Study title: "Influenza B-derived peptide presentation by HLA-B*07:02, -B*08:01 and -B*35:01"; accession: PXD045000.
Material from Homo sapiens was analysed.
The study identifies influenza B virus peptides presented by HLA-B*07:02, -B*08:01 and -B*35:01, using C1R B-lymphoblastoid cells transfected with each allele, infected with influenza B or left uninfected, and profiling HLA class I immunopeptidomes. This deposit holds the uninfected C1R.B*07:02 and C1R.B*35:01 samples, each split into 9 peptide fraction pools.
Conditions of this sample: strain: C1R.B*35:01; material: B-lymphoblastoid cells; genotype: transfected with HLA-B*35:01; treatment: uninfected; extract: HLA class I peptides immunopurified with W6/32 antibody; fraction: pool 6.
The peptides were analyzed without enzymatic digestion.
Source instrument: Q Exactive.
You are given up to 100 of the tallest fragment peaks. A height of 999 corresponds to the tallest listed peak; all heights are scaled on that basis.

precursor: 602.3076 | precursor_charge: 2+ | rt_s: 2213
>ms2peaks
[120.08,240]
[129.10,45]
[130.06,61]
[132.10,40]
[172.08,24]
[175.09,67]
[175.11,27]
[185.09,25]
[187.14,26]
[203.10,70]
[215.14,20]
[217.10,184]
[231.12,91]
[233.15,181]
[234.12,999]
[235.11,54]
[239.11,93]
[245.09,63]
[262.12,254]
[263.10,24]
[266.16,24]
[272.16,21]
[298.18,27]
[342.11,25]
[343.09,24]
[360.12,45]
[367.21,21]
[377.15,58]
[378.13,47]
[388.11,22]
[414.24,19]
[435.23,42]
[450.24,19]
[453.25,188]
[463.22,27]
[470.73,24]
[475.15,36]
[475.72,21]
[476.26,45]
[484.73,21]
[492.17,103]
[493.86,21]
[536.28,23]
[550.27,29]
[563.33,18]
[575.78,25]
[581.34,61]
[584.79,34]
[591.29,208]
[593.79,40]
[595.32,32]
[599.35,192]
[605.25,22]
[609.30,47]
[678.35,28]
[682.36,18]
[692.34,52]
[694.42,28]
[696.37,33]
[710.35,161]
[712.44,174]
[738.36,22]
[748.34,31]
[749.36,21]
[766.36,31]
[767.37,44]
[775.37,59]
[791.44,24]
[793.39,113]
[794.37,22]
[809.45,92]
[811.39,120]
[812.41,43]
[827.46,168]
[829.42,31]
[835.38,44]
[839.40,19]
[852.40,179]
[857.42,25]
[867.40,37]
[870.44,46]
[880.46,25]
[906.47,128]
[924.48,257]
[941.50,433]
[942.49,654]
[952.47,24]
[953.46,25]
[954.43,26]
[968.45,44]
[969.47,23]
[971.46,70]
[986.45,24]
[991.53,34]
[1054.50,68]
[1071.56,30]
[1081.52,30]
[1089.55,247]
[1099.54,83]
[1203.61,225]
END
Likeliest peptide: NFDDIKHTTL (almost certain)
Matched intensity: 59% | Taxon: Homo sapiens
Matched peaks:
y1	132.10
y2	233.15
y5	599.35
y6	712.44
y7	827.46
y7(2+)	414.24
y8	942.49
y9	1089.55
b2	262.12
b3	377.15
b4	492.17
b5	605.25
b8	971.46
y2-18	215.14
y4-18	453.25
y5-18	581.34
y6-18	694.42
y7-18	809.45
y8-18	924.48
y9-18(2+)	536.28
b2-17	245.09
b3-17	360.12
b4-17	475.15
b7-18	852.40
b8-18	953.46
b8-17	954.43
b9-18	1054.50
a2	234.12
p-17(2+)	593.79
p	1203.61
int TT-28	175.11
int TT-18	185.09
int TT	203.10
int FD-28	235.11
int HT	239.11
int FD	263.10
int KH	266.16
int KHT	367.21
int FDD	378.13